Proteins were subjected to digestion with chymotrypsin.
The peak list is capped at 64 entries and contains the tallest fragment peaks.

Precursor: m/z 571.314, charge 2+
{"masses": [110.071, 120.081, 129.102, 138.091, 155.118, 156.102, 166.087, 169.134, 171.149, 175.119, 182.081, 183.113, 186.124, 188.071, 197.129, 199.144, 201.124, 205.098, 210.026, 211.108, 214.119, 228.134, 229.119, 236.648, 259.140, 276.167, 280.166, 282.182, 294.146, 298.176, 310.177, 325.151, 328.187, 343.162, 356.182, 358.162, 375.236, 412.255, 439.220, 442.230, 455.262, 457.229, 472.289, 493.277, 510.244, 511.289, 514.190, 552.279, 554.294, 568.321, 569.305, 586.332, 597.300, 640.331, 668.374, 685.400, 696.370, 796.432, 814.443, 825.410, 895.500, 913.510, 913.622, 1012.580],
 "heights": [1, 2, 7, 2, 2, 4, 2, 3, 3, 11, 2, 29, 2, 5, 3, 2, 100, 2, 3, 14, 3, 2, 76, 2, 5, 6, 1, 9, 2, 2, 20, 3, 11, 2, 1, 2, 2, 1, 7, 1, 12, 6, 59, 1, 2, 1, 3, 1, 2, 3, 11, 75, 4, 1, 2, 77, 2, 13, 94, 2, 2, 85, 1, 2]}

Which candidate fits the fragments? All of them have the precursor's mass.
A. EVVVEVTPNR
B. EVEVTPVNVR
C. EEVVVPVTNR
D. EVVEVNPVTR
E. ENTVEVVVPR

D fits best.

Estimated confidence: near certain
Ion assignments: internal PV-CO 169.13, internal VV-CO 171.15, y1 175.12, internal VN-CO 186.12, internal PV 197.13, internal VV 199.14, a2 201.12, b2-H2O 211.11, internal VN 214.12, b2 229.12, y2-NH3 259.14, y2 276.17, internal PVT-H2O 280.17, internal PVT 298.18, b3-H2O 310.18, internal EVN-H2O 325.15, b3 328.19, internal EVN 343.16, y3 375.24, b4-H2O 439.22, internal VEVN 442.23, y4-NH3 455.26, b4 457.23, y4 472.29, y5-H2O 568.32, y5-NH3 569.31, y5 586.33, y6-NH3 668.37, y6 685.40, y7-H2O 796.43, y7 814.44, y8-H2O 895.50, y8 913.51, y9 1012.58